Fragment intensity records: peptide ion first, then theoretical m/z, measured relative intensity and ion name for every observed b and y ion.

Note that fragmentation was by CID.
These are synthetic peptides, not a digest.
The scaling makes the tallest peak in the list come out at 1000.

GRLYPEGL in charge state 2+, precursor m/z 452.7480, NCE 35
  490.277  1000 [b4]
  415.219  980 [y4]
  716.373  690 [b6]
  189.123  350 [y2]
  773.394  270 [b7]
  387.201  230 [b7++]
  424.237  60 [y7++]
  132.102  50 [y1]
  327.214  40 [b3]
  358.690  40 [b6++]
  578.282  40 [y5]
  587.330  40 [b5]
  214.130  20 [b2]
  245.642  20 [b4++]
  294.169  20 [b5++]
  318.166  20 [y3]
  691.366  20 [y6]

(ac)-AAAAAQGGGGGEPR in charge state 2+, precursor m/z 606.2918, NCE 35
  940.412  1000 [b12]
  272.172  970 [y2]
  686.322  500 [y8]
  398.203  320 [b5]
  811.369  310 [b11]
  327.166  300 [b4]
  401.214  230 [y3]
  583.283  230 [b7]
  814.380  210 [y9]
  629.300  200 [y7]
  754.348  180 [b10]
  515.257  170 [y5]
  885.417  160 [y10]
  697.326  150 [b9]
  572.279  140 [y6]
  256.129  130 [b3]
  549.768  120 [y13++]
  640.305  120 [b8]
  458.236  110 [y4]
  514.249  110 [y12++]
  526.262  80 [b6]
  956.454  50 [y11]
  185.092  40 [b2]
  478.731  30 [y11++]
  175.119  20 [y1]
  443.212  10 [y10++]

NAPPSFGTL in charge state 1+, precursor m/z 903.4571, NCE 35
  718.377  1000 [y7]
  614.293  70 [b6]
  772.362  50 [b8]
  789.414  30 [y8]
  671.315  20 [b7]
  621.324  10 [y6]

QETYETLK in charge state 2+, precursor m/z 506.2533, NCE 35
  490.287  1000 [y4]
  752.310  480 [b6]
  361.245  410 [y3]
  653.350  400 [y5]
  377.703  390 [y6++]
  754.398  390 [y6]
  258.108  80 [b2]
  260.197  80 [y2]
  442.224  60 [y7++]
  865.394  50 [b7]
  147.113  40 [y1]
  883.441  40 [y7]
  651.262  20 [b5]
  359.156  10 [b3]